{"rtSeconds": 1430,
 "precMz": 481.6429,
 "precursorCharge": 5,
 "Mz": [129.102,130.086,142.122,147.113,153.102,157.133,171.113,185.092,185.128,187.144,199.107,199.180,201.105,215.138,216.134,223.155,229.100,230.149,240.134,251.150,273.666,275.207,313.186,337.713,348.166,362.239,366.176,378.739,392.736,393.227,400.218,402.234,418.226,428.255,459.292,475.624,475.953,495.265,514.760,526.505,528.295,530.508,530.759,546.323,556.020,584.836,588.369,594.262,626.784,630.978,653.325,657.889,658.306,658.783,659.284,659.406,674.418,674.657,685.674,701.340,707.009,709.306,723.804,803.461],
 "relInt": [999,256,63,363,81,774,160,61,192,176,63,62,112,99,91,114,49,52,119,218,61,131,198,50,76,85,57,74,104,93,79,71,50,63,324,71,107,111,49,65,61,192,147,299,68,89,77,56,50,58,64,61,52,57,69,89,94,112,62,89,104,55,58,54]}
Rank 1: AITPMKRPM(ox)EEDGEEKSPSKK, probability 0.50; else AITPM(ox)KRPMEEDGEEKSPSKK, probability 0.50
The peaks do not settle the modification site.
Source protein: Interleukin enhancer-binding factor 3 (ILF3, Q12906) | Protein positions: 366-386 | Neutral mass: 2403.178 Da
Peak labels under the best match: 129.102 y1-H2O, 130.086 y1-NH3, 147.113 y1, 157.133 a2, 171.113 internal-TP-CO, 185.092 internal-SP, 185.128 b2, 187.144 internal-IT-CO, 199.107 internal-TP, 201.105 internal-PM-CO, 215.138 internal-IT, 216.134 internal-KS, 229.100 internal-PM, 230.149 y4++, 273.666 y5++, 275.207 y2, 313.186 internal-KSP, 337.713 y6++, 362.239 y3, 393.227 y7-H2O++, 400.218 internal-KSPS, 402.234 y7++, 459.292 y4, 495.265 y9++, 546.323 y5, 630.978 y16+++, 674.418 y6, 674.657 y17+++, 707.009 y18+++, 803.461 y7

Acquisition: Source species: Homo sapiens. Sample conditions: clinical group: histologically normal; time: fetal; material: liver; extract: basic reversed-phase peptide fractionation; method: basic reversed-phase fractionation, LTQ Orbitrap Elite; fraction: 31. Tandem mass spectra were obtained by HCD.